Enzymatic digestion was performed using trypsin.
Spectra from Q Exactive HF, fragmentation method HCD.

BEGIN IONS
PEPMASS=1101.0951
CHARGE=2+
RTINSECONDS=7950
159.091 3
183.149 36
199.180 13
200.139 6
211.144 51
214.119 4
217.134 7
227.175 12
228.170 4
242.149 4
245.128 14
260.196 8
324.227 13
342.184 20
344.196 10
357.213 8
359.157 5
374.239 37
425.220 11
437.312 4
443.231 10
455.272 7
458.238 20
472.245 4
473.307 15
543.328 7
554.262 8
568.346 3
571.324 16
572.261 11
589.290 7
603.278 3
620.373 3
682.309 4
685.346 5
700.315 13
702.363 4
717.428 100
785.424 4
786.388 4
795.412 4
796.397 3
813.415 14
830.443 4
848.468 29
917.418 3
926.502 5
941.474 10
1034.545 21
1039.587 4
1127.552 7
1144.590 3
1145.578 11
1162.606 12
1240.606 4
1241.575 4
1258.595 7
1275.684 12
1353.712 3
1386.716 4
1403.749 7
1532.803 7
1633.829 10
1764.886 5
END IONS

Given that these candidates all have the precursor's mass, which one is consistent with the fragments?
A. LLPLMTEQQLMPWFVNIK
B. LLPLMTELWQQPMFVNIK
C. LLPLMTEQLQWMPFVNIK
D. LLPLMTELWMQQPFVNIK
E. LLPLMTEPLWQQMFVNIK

Candidate C. Matched b and y ions per candidate: 15 for A, 14 for B, 20 for C, 13 for D and 12 for E.

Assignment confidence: 99%
Peak labels:
| m/z | ion |
|---|---|
| 260.20 | y2 |
| 374.24 | y3 |
| 473.31 | y4 |
| 620.37 | y5 |
| 717.43 | y6 |
| 848.47 | y7 |
| 1034.55 | y8 |
| 1162.61 | y9 |
| 1275.68 | y10 |
| 1403.75 | y11 |
| 1532.80 | y12 |
| 1633.83 | y13 |
| 1764.89 | y14 |
| 227.18 | b2 |
| 324.23 | b3 |
| 437.31 | b4 |
| 568.35 | b5 |
| 926.50 | b8 |
| 1039.59 | b9 |
| 1353.71 | b11 |
| 357.21 | y3-NH3 |
| 1145.58 | y9-NH3 |
| 1386.72 | y11-NH3 |
| 199.18 | a2 |
| 183.15 | internal LP-CO |
| 211.14 | internal LP |
| 214.12 | internal VN |
| 217.13 | internal PF-CO |
| 242.15 | internal QL |
| 245.13 | internal PF |
| 342.18 | internal PLM |
| 344.20 | internal PFV |
| 359.16 | internal TEQ |
| 443.23 | internal PLMT |
| 458.24 | internal PFVN |
| 571.32 | internal PFVNI |
| 159.09 | immonium W |